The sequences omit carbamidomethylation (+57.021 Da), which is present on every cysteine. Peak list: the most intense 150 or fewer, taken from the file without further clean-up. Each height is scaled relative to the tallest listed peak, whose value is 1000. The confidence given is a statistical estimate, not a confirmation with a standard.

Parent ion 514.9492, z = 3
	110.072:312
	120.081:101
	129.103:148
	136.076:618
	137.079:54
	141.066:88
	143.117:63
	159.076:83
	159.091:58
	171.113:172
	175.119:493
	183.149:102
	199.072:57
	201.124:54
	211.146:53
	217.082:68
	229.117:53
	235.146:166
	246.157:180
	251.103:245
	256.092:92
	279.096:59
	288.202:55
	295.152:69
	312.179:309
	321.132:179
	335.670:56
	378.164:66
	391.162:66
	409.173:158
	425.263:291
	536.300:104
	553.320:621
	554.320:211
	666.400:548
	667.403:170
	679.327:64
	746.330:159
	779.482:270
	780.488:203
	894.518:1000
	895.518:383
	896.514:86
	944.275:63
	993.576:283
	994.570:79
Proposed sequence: LGTDYVDLLQIHR
Match probability: 99%
Calculated monoisotopic mass: 1541.8202 Da; Precursor error: +3.6 ppm; Share of listed intensity explained: 83%; Cleavages seen: 9 of 12; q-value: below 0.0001; Measured neutral mass: 1541.826 Da
Explained peaks:
m/z 110.072: Imm-H
m/z 136.076: Imm-Y
m/z 137.079: Imm-Y isotope
m/z 141.066: int. GT-H2O
m/z 143.117: a2
m/z 159.076: int. GT
m/z 171.113: b2
m/z 175.119: y1
m/z 199.072: int. TD-H2O
m/z 201.124: int. DL-CO
m/z 217.082: int. TD
m/z 229.117: int. DL
m/z 251.103: int. DY-CO
m/z 279.096: int. DY
m/z 295.152: y2-NH3
m/z 312.179: y2
m/z 378.164: int. DYV
m/z 425.263: y3
m/z 536.300: y4-NH3
m/z 553.320: y4
m/z 554.320: y4 isotope
m/z 666.400: y5
m/z 667.403: y5 isotope
m/z 746.330: b7-H2O
m/z 779.482: y6
m/z 780.488: y6 isotope
m/z 894.518: y7
m/z 895.518: y7 isotope
m/z 896.514: y7 2nd isotope
m/z 993.576: y8
m/z 994.570: y8 isotope

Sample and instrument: The digest was prepared with trypsin. The instrument was Q Exactive HF, and the fragmentation method was HCD.